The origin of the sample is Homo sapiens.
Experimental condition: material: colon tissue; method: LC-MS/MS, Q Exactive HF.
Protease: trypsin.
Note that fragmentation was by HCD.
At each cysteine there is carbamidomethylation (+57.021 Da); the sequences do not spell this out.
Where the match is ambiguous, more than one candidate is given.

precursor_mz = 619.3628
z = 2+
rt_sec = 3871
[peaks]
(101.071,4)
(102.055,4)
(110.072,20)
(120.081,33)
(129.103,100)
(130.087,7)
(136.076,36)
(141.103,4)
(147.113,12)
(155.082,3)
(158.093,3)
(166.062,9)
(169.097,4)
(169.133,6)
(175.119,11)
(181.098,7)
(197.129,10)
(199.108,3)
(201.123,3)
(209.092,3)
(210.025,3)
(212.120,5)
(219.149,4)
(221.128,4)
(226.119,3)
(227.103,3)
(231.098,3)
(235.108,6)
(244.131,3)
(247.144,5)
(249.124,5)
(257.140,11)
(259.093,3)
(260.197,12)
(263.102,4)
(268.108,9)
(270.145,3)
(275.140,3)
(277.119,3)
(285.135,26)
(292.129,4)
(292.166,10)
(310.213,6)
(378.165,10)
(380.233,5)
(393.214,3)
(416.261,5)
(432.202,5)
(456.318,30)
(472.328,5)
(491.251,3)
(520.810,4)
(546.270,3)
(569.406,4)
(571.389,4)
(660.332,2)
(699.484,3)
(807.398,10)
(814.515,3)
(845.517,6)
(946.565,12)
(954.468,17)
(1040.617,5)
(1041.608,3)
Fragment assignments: y1 +K at 147.11 | y2 +I at 260.20 | y4 +PV at 456.32 | y5 +I at 569.41 | y7 +FE at 845.52 | y8 +T at 946.57 | b2 +YK at 292.17 | b3 +T at 393.21 | y1-H2O at 129.10 | y1-NH3 at 130.09 | b2-NH3 at 275.14 | IPV internal at 310.21 | TFE internal at 378.17 | TFEI internal at 491.25 | imm E at 102.06 | imm F at 120.08 | imm Y at 136.08
Shortlist:
1. YKTFEIPVIK, 0.99
PTMs: none; Chemical formula: C61H96N12O15; Mass error: -0.6 ppm; Bonds covered: 6 of 9; Residues whose order the peaks leave open: Y1-K2, F4-E5, P7-V8